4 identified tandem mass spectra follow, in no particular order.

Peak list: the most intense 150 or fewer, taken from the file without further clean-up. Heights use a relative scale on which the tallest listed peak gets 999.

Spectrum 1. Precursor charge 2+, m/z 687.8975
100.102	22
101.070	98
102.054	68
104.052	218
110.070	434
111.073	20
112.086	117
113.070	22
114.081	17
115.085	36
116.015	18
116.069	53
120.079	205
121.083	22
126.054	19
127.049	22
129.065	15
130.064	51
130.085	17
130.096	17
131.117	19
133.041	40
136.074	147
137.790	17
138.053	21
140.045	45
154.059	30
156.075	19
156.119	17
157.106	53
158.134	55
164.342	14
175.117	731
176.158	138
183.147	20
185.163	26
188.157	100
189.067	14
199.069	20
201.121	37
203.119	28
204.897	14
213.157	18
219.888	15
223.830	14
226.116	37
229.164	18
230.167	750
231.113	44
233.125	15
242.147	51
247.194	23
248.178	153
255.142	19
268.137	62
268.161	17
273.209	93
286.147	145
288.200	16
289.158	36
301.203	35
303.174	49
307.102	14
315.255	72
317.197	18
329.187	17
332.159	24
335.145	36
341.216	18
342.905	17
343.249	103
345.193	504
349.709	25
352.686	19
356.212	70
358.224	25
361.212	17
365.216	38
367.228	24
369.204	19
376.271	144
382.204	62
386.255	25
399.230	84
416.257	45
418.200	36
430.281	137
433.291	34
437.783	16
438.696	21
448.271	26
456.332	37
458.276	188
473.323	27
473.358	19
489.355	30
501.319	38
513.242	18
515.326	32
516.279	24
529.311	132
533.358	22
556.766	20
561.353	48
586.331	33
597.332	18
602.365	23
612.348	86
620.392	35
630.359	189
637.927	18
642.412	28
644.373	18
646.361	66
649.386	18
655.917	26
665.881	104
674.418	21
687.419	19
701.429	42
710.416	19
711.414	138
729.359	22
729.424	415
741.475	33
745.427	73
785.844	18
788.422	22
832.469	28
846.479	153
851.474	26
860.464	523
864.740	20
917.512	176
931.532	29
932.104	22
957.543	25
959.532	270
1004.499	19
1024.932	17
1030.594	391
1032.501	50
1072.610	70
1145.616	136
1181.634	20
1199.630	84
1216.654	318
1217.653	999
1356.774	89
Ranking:
  (+229.16)-DLATVMVLQR (confidence 0.99)
Matched intensity: 52%
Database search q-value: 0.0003
Measured neutral mass: 1373.780 Da
Ions assigned: 101.070 = Imm-Q; 104.052 = Imm-M; 112.086 = Imm-R-NH3; 157.106 = y_1-H2O; 175.117 = y_1; 185.163 = int. VL-CO; 201.121 = int. TV; 203.119 = int. VM-CO; 213.157 = int. VL; 230.167 = cleaved tag; 231.113 = int. VM; 242.147 = int. LQ; 286.147 = y_2-NH3; 303.174 = y_2; 317.197 = a_1; 332.159 = int. TVM; 341.216 = int. VLQ; 345.193 = b_1; 399.230 = y_3-NH3; 416.257 = y_3; 430.281 = a_2; 458.276 = b_2; 501.319 = a_3; 515.326 = y_4; 529.311 = b_3; 602.365 = a_4; 612.348 = b_4-H2O; 630.359 = b_4; 646.361 = y_5; 701.429 = a_5; 711.414 = b_5-H2O; 729.424 = b_5; 745.427 = y_6; 832.469 = a_6; 846.479 = y_7; 860.464 = b_6; 917.512 = y_8; 931.532 = a_7; 959.532 = b_7; 1030.594 = y_9; 1072.610 = b_8

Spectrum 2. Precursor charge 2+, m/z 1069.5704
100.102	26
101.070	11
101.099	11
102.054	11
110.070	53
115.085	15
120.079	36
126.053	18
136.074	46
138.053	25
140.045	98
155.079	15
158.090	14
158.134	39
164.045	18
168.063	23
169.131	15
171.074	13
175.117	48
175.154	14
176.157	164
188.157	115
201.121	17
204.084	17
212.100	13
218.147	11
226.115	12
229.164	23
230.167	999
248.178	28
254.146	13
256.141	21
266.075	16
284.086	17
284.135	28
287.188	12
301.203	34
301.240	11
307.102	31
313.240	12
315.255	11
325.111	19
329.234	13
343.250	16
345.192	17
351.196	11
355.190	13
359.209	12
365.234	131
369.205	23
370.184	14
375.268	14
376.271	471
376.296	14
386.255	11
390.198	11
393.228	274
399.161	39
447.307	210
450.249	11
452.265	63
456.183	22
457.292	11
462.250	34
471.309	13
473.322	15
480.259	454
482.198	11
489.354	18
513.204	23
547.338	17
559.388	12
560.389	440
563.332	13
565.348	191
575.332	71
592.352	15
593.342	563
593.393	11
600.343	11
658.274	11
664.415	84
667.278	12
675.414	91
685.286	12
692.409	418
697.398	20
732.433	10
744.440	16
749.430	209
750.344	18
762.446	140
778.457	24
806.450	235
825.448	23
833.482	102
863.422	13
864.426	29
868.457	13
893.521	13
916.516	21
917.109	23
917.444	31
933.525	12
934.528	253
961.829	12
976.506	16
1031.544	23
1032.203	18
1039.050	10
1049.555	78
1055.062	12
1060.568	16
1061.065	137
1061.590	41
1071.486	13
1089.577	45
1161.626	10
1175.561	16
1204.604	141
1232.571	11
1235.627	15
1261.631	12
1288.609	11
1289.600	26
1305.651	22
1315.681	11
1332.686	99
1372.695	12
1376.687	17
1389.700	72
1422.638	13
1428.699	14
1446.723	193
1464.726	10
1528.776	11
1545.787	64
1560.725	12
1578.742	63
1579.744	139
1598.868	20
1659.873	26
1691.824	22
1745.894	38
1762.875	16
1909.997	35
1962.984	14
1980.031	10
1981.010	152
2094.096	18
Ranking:
  (+229.16)-YSLVGGPWDTASDLAK(+229.16) (confidence 0.99)
Matched intensity: 74%
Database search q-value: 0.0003
Measured neutral mass: 2137.126 Da
Ions assigned: 136.074 = Imm-Y; 155.079 = int. GP; 201.121 = int. SL; 212.100 = int. GGP; 230.167 = cleaved tag; 256.141 = int. PW-CO; 284.135 = int. PW; 365.234 = a_1; 376.271 = y_1; 393.228 = b_1; 399.161 = int. PWD; 447.307 = y_2; 452.265 = a_2; 456.183 = int. GPWD; 462.250 = b_2-H2O; 480.259 = b_2; 560.389 = y_3; 565.348 = a_3; 575.332 = b_3-H2O; 593.342 = b_3; 658.274 = int. PWDTAS; 664.415 = a_4; 675.414 = y_4; 692.409 = b_4; 744.440 = y_5-H2O; 749.430 = b_5; 762.446 = y_5; 778.457 = a_6; 806.450 = b_6; 833.482 = y_6; 916.516 = y_7-H2O; 934.528 = y_7; 1031.544 = y_8-H2O; 1049.555 = y_8; 1060.568 = parent-H2O++; 1061.590 = a_8; 1089.577 = b_8; 1204.604 = b_9; 1235.627 = y_9; 1305.651 = b_10; 1332.686 = y_10; 1376.687 = b_11; 1389.700 = y_11; 1446.723 = y_12; 1528.776 = y_13-NH3; 1545.787 = y_13; 1560.725 = b_13-H2O; 1578.742 = b_13; 1691.824 = b_14; 1745.894 = y_15; 1762.875 = b_15

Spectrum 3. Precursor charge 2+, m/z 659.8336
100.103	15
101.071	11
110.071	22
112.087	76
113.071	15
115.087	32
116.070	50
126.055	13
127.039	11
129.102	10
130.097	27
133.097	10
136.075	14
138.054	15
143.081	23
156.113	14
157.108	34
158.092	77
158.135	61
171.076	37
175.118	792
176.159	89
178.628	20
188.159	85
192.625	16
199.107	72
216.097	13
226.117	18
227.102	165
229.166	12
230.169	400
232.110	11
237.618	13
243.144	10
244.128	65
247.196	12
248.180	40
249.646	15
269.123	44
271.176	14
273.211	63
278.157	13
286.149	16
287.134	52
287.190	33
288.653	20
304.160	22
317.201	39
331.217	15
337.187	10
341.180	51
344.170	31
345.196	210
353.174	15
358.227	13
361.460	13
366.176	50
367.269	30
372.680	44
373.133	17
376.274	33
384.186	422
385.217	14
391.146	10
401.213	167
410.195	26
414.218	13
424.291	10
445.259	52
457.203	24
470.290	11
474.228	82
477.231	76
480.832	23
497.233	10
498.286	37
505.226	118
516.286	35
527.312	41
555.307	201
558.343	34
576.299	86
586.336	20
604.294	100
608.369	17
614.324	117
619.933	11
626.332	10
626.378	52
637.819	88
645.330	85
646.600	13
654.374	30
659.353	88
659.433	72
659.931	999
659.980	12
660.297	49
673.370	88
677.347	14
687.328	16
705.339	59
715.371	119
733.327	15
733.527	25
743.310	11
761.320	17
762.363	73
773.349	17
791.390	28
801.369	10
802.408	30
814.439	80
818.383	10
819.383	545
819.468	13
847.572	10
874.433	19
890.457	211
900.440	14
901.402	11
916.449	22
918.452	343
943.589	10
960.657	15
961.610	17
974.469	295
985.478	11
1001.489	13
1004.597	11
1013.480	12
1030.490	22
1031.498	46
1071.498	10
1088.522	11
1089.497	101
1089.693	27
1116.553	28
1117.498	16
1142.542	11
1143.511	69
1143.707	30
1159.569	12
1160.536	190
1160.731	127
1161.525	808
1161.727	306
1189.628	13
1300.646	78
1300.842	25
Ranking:
  (+229.16)-DC(+57.02)VTGGVPER (confidence 0.99)
Matched intensity: 46%
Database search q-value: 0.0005
Measured neutral mass: 1317.653 Da
Ions assigned: 112.087 = Imm-R-NH3; 157.108 = y_1-H2O; 158.092 = y_1-NH3; 175.118 = y_1; 199.107 = int. PE-CO; 216.097 = int. TGG; 227.102 = int. PE; 230.169 = cleaved tag; 286.149 = y_2-H2O; 287.134 = y_2-NH3; 304.160 = y_2; 317.201 = a_1; 345.196 = b_1; 384.186 = y_3-NH3; 401.213 = y_3; 477.231 = a_2; 505.226 = b_2; 576.299 = a_3; 604.294 = b_3; 614.324 = y_6; 677.347 = a_4; 687.328 = b_4-H2O; 705.339 = b_4; 715.371 = y_7; 762.363 = b_5; 791.390 = a_6; 801.369 = b_6-H2O; 814.439 = y_8; 819.383 = b_6; 890.457 = a_7; 900.440 = b_7-H2O; 918.452 = b_7; 974.469 = y_9

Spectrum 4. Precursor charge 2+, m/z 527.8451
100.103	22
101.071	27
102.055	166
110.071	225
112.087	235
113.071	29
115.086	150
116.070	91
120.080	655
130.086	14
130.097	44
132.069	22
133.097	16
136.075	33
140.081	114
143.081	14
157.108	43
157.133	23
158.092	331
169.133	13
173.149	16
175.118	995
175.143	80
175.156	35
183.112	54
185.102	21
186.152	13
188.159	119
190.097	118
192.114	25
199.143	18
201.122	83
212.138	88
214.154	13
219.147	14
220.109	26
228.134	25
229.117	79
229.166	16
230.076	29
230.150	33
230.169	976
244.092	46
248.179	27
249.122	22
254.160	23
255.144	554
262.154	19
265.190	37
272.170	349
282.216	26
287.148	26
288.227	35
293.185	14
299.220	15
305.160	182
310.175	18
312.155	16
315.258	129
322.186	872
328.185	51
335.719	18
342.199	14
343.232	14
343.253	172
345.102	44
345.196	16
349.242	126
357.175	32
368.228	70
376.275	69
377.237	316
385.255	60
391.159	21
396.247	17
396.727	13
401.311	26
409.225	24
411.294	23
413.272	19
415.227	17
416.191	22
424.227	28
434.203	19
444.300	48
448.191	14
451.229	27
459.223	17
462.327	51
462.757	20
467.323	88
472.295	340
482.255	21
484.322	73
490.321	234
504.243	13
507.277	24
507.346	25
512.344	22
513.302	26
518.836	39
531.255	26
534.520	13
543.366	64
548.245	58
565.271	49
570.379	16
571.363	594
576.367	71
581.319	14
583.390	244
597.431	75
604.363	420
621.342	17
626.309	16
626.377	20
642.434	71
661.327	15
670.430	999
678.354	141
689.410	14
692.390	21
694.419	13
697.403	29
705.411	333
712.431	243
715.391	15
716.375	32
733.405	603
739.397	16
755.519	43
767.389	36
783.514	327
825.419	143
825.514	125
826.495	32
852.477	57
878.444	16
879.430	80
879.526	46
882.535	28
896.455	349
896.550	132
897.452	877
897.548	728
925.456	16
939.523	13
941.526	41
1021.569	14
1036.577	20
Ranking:
  (+229.16)-LEVVIPR (confidence 0.99)
Matched intensity: 42%
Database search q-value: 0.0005
Measured neutral mass: 1053.676 Da
Ions assigned: 102.055 = Imm-E; 112.087 = Imm-R-NH3; 157.108 = y_1-H2O; 158.092 = y_1-NH3; 175.118 = y_1; 230.169 = cleaved tag; 254.160 = y_2-H2O; 255.144 = y_2-NH3; 272.170 = y_2; 310.175 = int. EVV-H2O; 315.258 = a_1; 328.185 = int. EVV; 343.253 = b_1; 368.228 = y_3-NH3; 385.255 = y_3; 444.300 = a_2; 472.295 = b_2; 484.322 = y_4; 518.836 = parent-H2O++; 543.366 = a_3; 571.363 = b_3; 583.390 = y_5; 642.434 = a_4; 670.430 = b_4; 694.419 = y_6-H2O; 712.431 = y_6; 755.519 = a_5; 783.514 = b_5

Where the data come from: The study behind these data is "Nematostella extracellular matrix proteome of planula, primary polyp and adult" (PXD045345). Source organism: Nematostella vectensis. The sample: material: decellularized mesoglea (extracellular matrix). Peptides were generated by digestion with trypsin. The instrument in this experiment was Q Exactive.